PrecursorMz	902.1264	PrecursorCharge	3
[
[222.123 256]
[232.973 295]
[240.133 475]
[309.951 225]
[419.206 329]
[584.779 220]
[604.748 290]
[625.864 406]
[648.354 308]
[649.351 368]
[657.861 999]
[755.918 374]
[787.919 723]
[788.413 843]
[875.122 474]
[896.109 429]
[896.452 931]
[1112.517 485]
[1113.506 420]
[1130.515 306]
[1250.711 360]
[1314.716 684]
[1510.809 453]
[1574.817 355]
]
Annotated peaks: 240.133 = b2-NH3 | 419.206 = y3 | 625.864 = y11-CH4SO^2 | 648.354 = y5 | 649.351 = y11-NH3^2 | 657.861 = y11^2 | 755.918 = y13-CH4SO^2 | 787.919 = y13^2 | 896.109 = precursor-H2O^3 | 896.452 = precursor-NH3^3 | 1112.517 = b10-H2O | 1113.506 = b10-NH3 | 1250.711 = y11-CH4SO | 1314.716 = y11 | 1574.817 = y13
Potential peptides:
1. QKQSEEADTLPYPLQNTLTKPM[+15.9949]R: uncertain
Neutral mass: 2703.357 Da

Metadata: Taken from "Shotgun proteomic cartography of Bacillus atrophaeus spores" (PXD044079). Biological source: Bacillus atrophaeus ATCC 9372. The sample: strain: ATCC 9372; material: spores; extract: SDS-PAGE single band, trypsin digest. The proteins had been digested by trypsin. The measurements were made on Q Exactive HF.